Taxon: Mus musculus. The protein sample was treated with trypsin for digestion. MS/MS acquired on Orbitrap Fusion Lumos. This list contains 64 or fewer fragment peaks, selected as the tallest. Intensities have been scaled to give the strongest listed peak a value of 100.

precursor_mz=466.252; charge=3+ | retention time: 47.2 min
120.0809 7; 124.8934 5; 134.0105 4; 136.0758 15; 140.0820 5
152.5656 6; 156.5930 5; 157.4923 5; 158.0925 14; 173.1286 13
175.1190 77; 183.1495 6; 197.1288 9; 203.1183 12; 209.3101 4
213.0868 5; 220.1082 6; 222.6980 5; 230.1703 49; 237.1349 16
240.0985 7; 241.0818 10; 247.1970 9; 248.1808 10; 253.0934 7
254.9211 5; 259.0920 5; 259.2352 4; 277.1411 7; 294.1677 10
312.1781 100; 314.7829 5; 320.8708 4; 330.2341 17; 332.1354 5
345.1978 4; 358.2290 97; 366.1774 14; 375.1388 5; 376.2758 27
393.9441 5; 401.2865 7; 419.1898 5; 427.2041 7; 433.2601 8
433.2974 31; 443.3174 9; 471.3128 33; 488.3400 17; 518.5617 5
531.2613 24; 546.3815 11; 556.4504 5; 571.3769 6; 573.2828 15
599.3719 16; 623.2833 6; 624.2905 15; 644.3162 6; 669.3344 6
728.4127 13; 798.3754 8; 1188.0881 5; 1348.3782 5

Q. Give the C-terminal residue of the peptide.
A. R (arginine).

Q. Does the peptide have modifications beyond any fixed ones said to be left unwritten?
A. Yes, it has a TMT 6/10/11-plex tag on the N-terminus.

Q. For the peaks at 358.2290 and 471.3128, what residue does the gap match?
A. The distance between the peaks is 113.0838, which fits the residue mass of leucine or isoleucine (L/I), 113.0841.

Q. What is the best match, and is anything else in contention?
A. (tmt)-QLQEELDHR (prob. 99%)

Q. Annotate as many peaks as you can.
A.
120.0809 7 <n/a>; 124.8934 5 <n/a>; 134.0105 4 <n/a>; 136.0758 15 <n/a>; 140.0820 5 <n/a>
152.5656 6 <n/a>; 156.5930 5 <y2++>; 157.4923 5 <n/a>; 158.0925 14 <y1-NH3>; 173.1286 13 <n/a>
175.1190 77 <y1>; 183.1495 6 <n/a>; 197.1288 9 <n/a>; 203.1183 12 <n/a>; 209.3101 4 <n/a>
213.0868 5 <n/a>; 220.1082 6 <n/a>; 222.6980 5 <n/a>; 230.1703 49 <intact tag>; 237.1349 16 <n/a>
240.0985 7 <n/a>; 241.0818 10 <int EE-H2O>; 247.1970 9 <n/a>; 248.1808 10 <n/a>; 253.0934 7 <int DH>
254.9211 5 <n/a>; 259.0920 5 <int EE>; 259.2352 4 <n/a>; 277.1411 7 <n/a>; 294.1677 10 <y2-H2O>
312.1781 100 <y2>; 314.7829 5 <n/a>; 320.8708 4 <n/a>; 330.2341 17 <a1>; 332.1354 5 <n/a>
345.1978 4 <n/a>; 358.2290 97 <b1>; 366.1774 14 <int LDH>; 375.1388 5 <n/a>; 376.2758 27 <n/a>
393.9441 5 <n/a>; 401.2865 7 <n/a>; 419.1898 5 <n/a>; 427.2041 7 <y3>; 433.2601 8 <n/a>
433.2974 31 <n/a>; 443.3174 9 <a2>; 471.3128 33 <b2>; 488.3400 17 <n/a>; 518.5617 5 <n/a>
531.2613 24 <n/a>; 546.3815 11 <n/a>; 556.4504 5 <n/a>; 571.3769 6 <a3>; 573.2828 15 <n/a>
599.3719 16 <b3>; 623.2833 6 <n/a>; 624.2905 15 <n/a>; 644.3162 6 <n/a>; 669.3344 6 <y5>
728.4127 13 <b4>; 798.3754 8 <y6>; 1188.0881 5 <n/a>; 1348.3782 5 <n/a>

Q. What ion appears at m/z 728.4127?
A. It is b4 at m/z 728.4127: the first 4 residues (QLQE), charge 1+.

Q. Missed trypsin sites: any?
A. No, none.

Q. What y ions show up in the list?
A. y1, y2, y3, y5 and y6.